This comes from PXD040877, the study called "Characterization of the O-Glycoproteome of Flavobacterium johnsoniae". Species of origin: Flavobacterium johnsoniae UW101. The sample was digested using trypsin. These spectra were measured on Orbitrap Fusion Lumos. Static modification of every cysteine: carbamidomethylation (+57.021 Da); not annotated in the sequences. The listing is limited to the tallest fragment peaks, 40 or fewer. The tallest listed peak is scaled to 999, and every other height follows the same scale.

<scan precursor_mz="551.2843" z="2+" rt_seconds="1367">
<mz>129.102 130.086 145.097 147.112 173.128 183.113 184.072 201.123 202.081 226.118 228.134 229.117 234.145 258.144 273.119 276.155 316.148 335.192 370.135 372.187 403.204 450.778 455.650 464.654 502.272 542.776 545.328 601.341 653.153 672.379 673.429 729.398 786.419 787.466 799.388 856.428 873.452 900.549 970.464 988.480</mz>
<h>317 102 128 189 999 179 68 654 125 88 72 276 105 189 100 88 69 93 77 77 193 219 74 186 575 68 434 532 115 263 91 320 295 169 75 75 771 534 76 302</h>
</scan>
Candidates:
1. LDSGGAVVNNR: firm
Chemical formula: C44H76N16O17
Theoretical neutral mass: 1100.5574 Da
Explained intensity: 52%
Protein: Uncharacterized protein (Fjoh_0344, A5FN39)
Position in protein: 12-22
Taxon: Flavobacterium johnsoniae
Measured neutral mass: 1100.554 Da
Residues the ladder does not order: N9-R11
What each peak is: [(184.072, "SGG-H2O internal"), (201.123, "a2"), (202.081, "SGG internal"), (228.134, "GAV internal"), (229.117, "b2"), (273.119, "SGGA internal"), (316.148, "b3"), (403.204, "y3"), (502.272, "y4"), (542.776, "precursor-NH3++"), (601.341, "y5"), (672.379, "y6"), (729.398, "y7"), (786.419, "y8"), (856.428, "y9-NH3"), (873.452, "y9"), (970.464, "y10-H2O"), (988.480, "y10")]
Likely co-fragmented peptide: TVLNKPITSK, 2+, precursor 550.84. Ions: y1 147.112, y2 234.145, y3 335.192, y5 545.328, y7 787.466, y8 900.549